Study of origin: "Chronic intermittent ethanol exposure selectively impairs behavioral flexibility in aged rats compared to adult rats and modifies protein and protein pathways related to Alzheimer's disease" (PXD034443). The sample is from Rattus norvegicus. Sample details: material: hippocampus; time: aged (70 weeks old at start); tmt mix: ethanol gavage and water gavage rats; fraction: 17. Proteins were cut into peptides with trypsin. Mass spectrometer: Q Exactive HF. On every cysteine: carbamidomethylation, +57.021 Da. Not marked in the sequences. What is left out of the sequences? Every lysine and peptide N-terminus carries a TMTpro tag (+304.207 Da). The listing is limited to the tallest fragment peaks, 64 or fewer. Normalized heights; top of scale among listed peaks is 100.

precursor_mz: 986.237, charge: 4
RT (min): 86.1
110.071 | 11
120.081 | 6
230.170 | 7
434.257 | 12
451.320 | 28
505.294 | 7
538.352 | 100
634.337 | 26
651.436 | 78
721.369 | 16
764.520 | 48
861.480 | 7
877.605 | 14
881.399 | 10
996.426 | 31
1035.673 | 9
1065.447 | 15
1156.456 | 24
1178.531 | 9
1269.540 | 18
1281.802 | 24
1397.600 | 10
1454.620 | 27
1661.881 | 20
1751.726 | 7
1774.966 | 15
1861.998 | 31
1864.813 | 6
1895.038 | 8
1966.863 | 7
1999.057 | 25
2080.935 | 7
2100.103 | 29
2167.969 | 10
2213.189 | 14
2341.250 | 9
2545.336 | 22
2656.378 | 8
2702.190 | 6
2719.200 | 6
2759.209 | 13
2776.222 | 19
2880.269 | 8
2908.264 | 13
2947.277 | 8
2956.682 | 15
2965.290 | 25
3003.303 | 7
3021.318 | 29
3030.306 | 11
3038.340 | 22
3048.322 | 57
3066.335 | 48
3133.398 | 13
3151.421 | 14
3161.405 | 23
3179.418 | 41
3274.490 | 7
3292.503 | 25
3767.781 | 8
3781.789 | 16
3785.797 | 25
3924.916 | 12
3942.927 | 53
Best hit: no confident match